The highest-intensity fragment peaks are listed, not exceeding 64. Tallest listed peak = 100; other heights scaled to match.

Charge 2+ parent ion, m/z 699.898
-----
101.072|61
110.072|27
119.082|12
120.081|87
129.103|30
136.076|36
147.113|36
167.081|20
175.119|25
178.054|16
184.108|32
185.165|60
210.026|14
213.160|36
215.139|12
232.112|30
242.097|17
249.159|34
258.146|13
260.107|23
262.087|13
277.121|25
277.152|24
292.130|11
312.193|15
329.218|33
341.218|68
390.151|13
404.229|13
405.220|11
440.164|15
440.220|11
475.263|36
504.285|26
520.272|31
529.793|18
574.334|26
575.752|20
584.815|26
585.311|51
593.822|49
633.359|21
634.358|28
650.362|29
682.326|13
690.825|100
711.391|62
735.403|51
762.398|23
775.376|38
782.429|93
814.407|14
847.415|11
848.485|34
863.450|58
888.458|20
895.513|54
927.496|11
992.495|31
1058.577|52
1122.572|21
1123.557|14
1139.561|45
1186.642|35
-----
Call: VIQYLAHVAGATR
Estimated confidence: very high
Molecular formula: C63H103N19O17; Bonds covered: 10 of 12; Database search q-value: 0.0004; Neutral mass: 1397.781 Da; Order not fixed by the main ion series: G10-T12
Fragment annotation:
m/z 782.429: y8
m/z 341.218: b3
m/z 711.391: y7
m/z 101.072: imm. Q
m/z 185.165: a2
m/z 895.513: y9
m/z 1058.577: y10
m/z 585.311: y11-NH3 2+
m/z 593.822: y11 2+
m/z 213.160: b2
m/z 136.076: imm. Y
m/z 475.263: y5
m/z 1186.642: y11
m/z 650.362: y12 2+
m/z 110.072: imm. H
m/z 584.815: y11-H2O 2+
m/z 574.334: y6
m/z 504.285: b4
m/z 175.119: y1
m/z 529.793: y10 2+
m/z 404.229: y4
m/z 292.130: int. QY

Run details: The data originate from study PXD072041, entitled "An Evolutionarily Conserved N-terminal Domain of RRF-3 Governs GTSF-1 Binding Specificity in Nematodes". The study's record names Caenorhabditis briggsae and Pristionchus pacificus. Experimental condition: material: whole animals (gravid adults); genotype: wild type; treatment: IgG control (rabbit IgG); time: adult; extract: immunoprecipitation. The protease used was trypsin. Fragmentation by HCD; spectra measured on Q Exactive Plus.